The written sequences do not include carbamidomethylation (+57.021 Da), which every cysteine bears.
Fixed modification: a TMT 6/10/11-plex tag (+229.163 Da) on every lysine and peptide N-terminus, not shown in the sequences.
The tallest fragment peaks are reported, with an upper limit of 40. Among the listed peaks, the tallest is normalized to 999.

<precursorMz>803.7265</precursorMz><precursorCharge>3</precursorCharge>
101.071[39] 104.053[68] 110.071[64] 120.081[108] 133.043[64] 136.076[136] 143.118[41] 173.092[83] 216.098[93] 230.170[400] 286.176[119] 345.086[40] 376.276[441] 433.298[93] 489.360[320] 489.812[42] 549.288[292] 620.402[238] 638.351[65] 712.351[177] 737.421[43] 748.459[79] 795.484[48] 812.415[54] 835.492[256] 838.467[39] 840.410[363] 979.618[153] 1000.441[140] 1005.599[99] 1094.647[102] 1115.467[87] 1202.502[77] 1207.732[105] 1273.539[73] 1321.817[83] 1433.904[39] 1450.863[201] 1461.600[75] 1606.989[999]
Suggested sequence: FGDYQCN(+0.98)SAMGISQMLK
Estimated probability: 99%
Chemical formula: C98[13C]8H167N23[15N]2O32S3
Calculated mass: 2408.1580 Da
Explained intensity: 61%
Protein's organism: Homo sapiens
Precursor neutral mass: 2408.158 Da
Residues whose order the peaks leave open: F1-D3
Ion assignments:
101.071 imm(Q)
104.053 imm(M)
120.081 imm(F)
133.043 imm(C(cam))
136.076 imm(Y)
216.098 SQ internal
230.170 tag ion
376.276 y1
489.360 y2
549.288 b3
620.402 y3
712.351 b4
748.459 y4
812.415 a5
835.492 y5
840.410 b5
1000.441 b6
1005.599 y7
1115.467 b7
1202.502 b8
1273.539 b9
1461.600 b11

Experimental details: Taxonomy: Homo sapiens. Recorded for this sample: material: esophageal biopsy; multiplexed: Barrett's esophagus, paired adjacent normal and non-Barrett's control biopsies. Proteins were digested with trypsin. Source instrument: Q Exactive HF-X. Charge deconvolution was applied to those fragments whose charge was readable.